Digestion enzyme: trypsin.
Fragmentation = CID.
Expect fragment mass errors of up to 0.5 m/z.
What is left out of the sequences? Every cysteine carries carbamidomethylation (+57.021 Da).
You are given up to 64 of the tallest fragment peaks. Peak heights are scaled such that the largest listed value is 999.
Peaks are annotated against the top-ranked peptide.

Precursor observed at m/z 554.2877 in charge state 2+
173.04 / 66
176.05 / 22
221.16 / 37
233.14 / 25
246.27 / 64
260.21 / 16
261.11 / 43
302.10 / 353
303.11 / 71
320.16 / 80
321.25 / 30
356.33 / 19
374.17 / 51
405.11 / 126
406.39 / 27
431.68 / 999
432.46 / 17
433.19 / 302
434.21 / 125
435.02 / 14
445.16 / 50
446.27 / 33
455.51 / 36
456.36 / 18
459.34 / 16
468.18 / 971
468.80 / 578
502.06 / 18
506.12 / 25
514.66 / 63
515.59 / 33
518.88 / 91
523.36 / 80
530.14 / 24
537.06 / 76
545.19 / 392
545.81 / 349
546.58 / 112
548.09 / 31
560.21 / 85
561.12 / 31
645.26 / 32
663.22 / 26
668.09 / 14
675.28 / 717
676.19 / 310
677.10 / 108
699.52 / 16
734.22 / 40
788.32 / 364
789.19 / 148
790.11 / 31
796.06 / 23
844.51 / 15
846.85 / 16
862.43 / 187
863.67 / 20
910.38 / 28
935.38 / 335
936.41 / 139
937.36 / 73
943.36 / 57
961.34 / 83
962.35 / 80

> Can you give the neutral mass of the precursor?
1106.561 Da, calculated as (m/z − 1.00728) × 2.

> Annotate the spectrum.
173.04 (b2), 302.10 (b3-H2O), 320.16 (b3), 374.17 (y3), 405.11 (a4), 433.19 (b4), 445.16 (y4), 468.18 (y8²⁺), 518.88 (y9²⁺), 530.14 (b5-H2O), 545.19 (prec-H2O²⁺), 548.09 (b5), 560.21 (y5), 561.12 (y5 M+1), 645.26 (b6-H2O), 663.22 (b6), 675.28 (y6), 676.19 (y6 M+1), 734.22 (b7), 788.32 (y7), 789.19 (y7 M+1), 862.43 (b8), 935.38 (y8), 936.41 (y8 M+1), 943.36 (b9-H2O), 961.34 (b9)

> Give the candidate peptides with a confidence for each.
ATFLDDAQVK (confidence 0.99)

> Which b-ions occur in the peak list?
b2, b3, b4, b5, b6, b7, b8 and b9.

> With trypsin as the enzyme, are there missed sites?
Zero missed sites.